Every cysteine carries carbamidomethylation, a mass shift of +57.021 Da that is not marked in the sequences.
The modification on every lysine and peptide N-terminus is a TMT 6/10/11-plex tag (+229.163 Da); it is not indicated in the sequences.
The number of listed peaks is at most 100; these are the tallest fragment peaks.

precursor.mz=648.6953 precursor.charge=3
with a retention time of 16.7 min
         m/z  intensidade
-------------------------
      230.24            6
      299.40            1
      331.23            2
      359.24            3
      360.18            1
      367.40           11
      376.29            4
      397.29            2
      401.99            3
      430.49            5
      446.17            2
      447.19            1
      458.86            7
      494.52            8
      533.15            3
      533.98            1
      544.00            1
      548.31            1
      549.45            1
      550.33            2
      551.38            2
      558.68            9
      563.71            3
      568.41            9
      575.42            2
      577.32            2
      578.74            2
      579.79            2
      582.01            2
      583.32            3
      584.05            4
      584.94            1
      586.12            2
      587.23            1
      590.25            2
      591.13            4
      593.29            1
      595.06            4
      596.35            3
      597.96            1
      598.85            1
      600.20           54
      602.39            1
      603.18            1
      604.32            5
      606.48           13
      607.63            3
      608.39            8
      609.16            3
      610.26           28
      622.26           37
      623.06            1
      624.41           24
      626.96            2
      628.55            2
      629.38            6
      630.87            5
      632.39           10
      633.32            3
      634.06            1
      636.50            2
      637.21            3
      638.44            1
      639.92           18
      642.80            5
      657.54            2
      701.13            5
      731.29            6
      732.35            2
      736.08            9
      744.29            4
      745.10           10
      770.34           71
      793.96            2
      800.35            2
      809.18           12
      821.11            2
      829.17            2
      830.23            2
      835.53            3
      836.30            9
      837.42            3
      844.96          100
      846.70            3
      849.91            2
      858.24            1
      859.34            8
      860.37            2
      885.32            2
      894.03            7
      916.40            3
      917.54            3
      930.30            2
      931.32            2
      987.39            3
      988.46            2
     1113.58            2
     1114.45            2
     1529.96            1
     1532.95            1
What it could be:
- ESSVVQAGGS(ph)KK, fairly high
Formula: C72[13C]12H146N18[15N]3O28P
Calculated mass: 1943.0697 Da
Precursor error: -2.9 ppm
Source protein: ORC ubiquitin ligase 1 (OBI1, Q5W0B1)
Residues whose order the peaks leave open: E1-S2, Q6-A7, G9-S10
Explained peaks: 376.29 y1+, 367.40 y2++, 446.17 b2+, 533.15 b3+, 632.39 b4+, 731.29 b5+, 930.30 b7+, 987.39 b8+, 606.48 b10++, 916.40 y5-H3PO4+, 458.86 y5-H3PO4++, 558.68 y7-H3PO4++, 657.54 y9-H3PO4++, 701.13 y10-H3PO4++, 744.29 y11-H3PO4++, 1113.58 b10-H3PO4+, 736.08 b11-H3PO4++, 642.80 parent-H2O+++, 533.98 b3+ 13C, 633.32 b4+ 13C, 732.35 b5+ 13C, 931.32 b7+ 13C, 988.46 b8+ 13C, 1114.45 b10-H3PO4+ 13C

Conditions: Organism: Homo sapiens. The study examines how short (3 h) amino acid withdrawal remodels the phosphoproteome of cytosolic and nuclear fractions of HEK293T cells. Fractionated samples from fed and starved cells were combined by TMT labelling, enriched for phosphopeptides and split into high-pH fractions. Sample conditions: strain: HEK293T; material: cells; extract: phosphopeptide enrichment (Fe-NTA); fraction: 6. enzyme=trypsin. For these measurements the instrument was Orbitrap Fusion Lumos and fragmentation was done by CID. Fragment m/z values are accurate only to about 0.5.